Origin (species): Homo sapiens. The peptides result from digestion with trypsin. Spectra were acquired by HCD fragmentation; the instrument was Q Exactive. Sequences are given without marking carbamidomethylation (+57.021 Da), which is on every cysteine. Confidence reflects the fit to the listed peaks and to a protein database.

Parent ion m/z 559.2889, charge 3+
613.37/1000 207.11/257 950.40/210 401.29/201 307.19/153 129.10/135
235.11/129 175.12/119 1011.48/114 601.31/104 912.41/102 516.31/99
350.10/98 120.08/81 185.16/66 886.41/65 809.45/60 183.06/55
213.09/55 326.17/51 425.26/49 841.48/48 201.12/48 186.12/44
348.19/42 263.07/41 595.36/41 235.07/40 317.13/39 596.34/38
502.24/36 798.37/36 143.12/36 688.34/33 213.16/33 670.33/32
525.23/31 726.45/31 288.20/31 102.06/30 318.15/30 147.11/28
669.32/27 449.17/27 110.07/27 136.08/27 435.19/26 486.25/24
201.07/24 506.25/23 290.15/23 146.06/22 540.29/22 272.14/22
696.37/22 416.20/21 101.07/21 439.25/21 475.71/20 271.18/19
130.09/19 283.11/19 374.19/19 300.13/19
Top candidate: GKGMQVSM[+15.9949]DIPDILR, probability 0.99
Molecular formula: C70H122N20O23S2; Monoisotopic mass: 1674.8433 Da; Mass error: +0.9 ppm; Intensity explained: 62%; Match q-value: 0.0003; Taxon: Homo sapiens; Precursor neutral mass: 1674.845 Da; Stretches of unproven order: G1-K2, G3-M4
Marked peaks:
613.37/1000[y5+] 207.11/257[n/a] 950.40/210[b9+] 401.29/201[y3+] 307.19/153[y5++] 129.10/135[n/a]
235.11/129[n/a] 175.12/119[y1+] 1011.48/114[n/a] 601.31/104[b6+] 912.41/102[n/a] 516.31/99[y4+]
350.10/98[internal SM[+15.9949]D] 120.08/81[n/a] 185.16/66[n/a] 886.41/65[b9-CH4SO+] 809.45/60[n/a] 183.06/55[n/a]
213.09/55[internal PD] 326.17/51[internal DIP] 425.26/49[n/a] 841.48/48[y7+] 201.12/48[n/a] 186.12/44[b2+]
348.19/42[n/a] 263.07/41[internal M[+15.9949]D] 595.36/41[y5-H2O+] 235.07/40[internal SM[+15.9949]] 317.13/39[internal GMQ] 596.34/38[y5-NH3+]
502.24/36[b5+] 798.37/36[n/a] 143.12/36[n/a] 688.34/33[b7+] 213.16/33[n/a] 670.33/32[b7-H2O+]
525.23/31[n/a] 726.45/31[y6+] 288.20/31[y2+] 102.06/30[n/a] 318.15/30[n/a] 147.11/28[n/a]
669.32/27[n/a] 449.17/27[internal VSM[+15.9949]D] 110.07/27[n/a] 136.08/27[n/a] 435.19/26[n/a] 486.25/24[n/a]
201.07/24[n/a] 506.25/23[n/a] 290.15/23[n/a] 146.06/22[n/a] 540.29/22[n/a] 272.14/22[n/a]
696.37/22[n/a] 416.20/21[internal GMQV] 101.07/21[Q immonium] 439.25/21[internal IPDI] 475.71/20[b9++] 271.18/19[y2-NH3+]
130.09/19[n/a] 283.11/19[n/a] 374.19/19[b4+] 300.13/19[n/a]